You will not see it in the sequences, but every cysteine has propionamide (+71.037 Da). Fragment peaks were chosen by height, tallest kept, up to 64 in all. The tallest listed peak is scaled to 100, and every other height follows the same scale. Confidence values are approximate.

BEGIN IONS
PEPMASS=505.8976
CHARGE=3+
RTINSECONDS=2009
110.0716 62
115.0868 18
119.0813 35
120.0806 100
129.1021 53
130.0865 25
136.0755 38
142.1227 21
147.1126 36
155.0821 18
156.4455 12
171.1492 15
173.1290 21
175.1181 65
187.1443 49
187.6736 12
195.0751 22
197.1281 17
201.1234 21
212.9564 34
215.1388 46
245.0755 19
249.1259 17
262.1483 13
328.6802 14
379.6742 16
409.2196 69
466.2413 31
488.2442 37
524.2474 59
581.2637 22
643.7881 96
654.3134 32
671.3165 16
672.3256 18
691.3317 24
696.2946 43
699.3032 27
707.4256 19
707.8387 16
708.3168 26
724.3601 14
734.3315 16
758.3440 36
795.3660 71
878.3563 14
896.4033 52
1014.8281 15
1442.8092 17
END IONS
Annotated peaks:
175.12: y1
262.15: y2
409.22: y3
524.25: y4
671.32: y5
643.79: y10^2+
758.34: b6
379.67: b6^2+
699.30: y11-NH3^2+
120.08: imm. F
Best candidate: TQNREESFDFSR [very strong]
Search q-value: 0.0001
Protein match: Tight junction protein 2 (TJP2, A0A3Q1NJS7)
Position in protein: 984-995
Taxon: Bos taurus
Observed mass: 1514.671 Da
Stretches of unproven order: T1-Q2, N3-E6

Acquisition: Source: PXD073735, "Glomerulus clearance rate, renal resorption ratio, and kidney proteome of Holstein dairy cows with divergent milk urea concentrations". Sample: Bos taurus. Sample conditions: strain: German Holstein; material: kidney cortex and medulla; medium: total mixed ration, 15% crude protein. Peptides were produced with trypsin as the protease. Note that the instrument was Q Exactive HF.